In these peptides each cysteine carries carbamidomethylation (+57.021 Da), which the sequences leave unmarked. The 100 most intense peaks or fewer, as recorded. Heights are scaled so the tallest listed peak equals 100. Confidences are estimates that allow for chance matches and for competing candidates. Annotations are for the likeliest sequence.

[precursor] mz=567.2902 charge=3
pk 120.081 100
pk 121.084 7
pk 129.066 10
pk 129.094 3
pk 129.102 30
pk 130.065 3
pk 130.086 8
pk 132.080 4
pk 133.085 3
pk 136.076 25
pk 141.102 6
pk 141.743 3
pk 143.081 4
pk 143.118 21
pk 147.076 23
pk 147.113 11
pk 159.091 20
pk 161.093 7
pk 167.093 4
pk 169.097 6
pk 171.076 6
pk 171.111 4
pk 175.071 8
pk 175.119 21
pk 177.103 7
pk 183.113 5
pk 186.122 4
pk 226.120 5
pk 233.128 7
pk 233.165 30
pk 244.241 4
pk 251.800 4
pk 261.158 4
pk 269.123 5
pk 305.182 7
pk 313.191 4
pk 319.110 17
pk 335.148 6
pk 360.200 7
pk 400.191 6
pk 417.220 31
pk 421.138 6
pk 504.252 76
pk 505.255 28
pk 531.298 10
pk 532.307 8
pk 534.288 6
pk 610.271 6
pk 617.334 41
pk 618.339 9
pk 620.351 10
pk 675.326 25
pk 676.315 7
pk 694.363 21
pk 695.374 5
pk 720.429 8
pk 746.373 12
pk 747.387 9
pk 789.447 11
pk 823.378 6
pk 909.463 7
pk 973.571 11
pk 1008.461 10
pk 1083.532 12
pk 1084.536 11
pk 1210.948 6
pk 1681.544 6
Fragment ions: 120.081 [imm(F)], 121.084 [imm(F)+i], 136.076 [imm(Y)], 175.119 [y1], 233.165 [a2], 261.158 [b2], 360.200 [y3], 400.191 [y4-NH3], 417.220 [y4], 504.252 [y5], 505.255 [y5+i], 531.298 [b4], 617.334 [y6], 618.339 [y6+i], 694.363 [b5], 746.373 [y7], 1083.532 [b8], 1084.536 [b8+i]
First choice: FLNRYPYELSGGQR [near certain]
Modifications: none; Precursor error: +0.6 ppm; Intensity explained: 53%; Bonds covered: 9 of 13; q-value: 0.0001; Order not shown by the fragments: F1-L2, N3-R4, P6-Y7, G12-Q13

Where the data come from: Recorded for this sample: organism: Helicobacter pylori. The protein sample was treated with trypsin for digestion.